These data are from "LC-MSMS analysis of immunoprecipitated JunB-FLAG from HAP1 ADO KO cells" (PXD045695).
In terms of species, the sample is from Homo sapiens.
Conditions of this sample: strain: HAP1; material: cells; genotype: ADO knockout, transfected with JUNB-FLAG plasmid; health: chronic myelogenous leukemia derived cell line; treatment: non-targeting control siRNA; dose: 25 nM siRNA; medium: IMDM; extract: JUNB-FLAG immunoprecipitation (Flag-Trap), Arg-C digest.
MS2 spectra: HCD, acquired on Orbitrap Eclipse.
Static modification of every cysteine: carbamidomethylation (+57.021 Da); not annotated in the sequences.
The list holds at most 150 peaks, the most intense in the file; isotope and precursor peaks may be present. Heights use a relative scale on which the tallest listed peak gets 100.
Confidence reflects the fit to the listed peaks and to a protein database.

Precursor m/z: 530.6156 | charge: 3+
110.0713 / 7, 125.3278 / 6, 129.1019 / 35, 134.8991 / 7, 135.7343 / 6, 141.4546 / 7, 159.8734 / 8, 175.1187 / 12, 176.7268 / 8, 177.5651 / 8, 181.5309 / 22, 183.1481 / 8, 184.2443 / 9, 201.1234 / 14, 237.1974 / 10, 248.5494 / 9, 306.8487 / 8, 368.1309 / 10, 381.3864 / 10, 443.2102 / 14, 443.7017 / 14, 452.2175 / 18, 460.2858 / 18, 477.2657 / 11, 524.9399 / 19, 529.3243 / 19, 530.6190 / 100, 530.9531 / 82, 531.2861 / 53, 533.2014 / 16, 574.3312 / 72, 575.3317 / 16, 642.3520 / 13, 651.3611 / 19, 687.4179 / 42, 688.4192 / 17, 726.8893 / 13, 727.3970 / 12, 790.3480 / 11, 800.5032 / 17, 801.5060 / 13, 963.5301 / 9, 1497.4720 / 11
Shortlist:
* CKEDEKLINATLR (99%)
Modified residues: only the fixed ones
Chemical formula: C66H116N20O23S
Calculated monoisotopic mass: 1588.8243 Da
Mass error: +0.4 ppm
Intensity explained: 68%
Bond coverage: 7 of 12
From protein: Myotubularin-related protein 9 (MTMR9, Q96QG7)
Location: 214-226
Organism: Homo sapiens
Peak annotations:
m/z 175.1187: y1
m/z 460.2858: y4
m/z 574.3312: y5
m/z 687.4179: y6
m/z 800.5032: y7
m/z 651.3611: y11^2+
m/z 533.2014: b4
m/z 790.3480: b6
m/z 452.2175: b7^2+
m/z 642.3520: y11-18^2+
m/z 443.2102: b7-18^2+
m/z 443.7017: b7-17^2+
m/z 524.9399: precursor-17^3+
m/z 530.6190: precursor^3+
m/z 530.9531: precursor^3+ 13C
m/z 531.2861: precursor^3+ 13C2
m/z 575.3317: y5 13C
m/z 688.4192: y6 13C
m/z 801.5060: y7 13C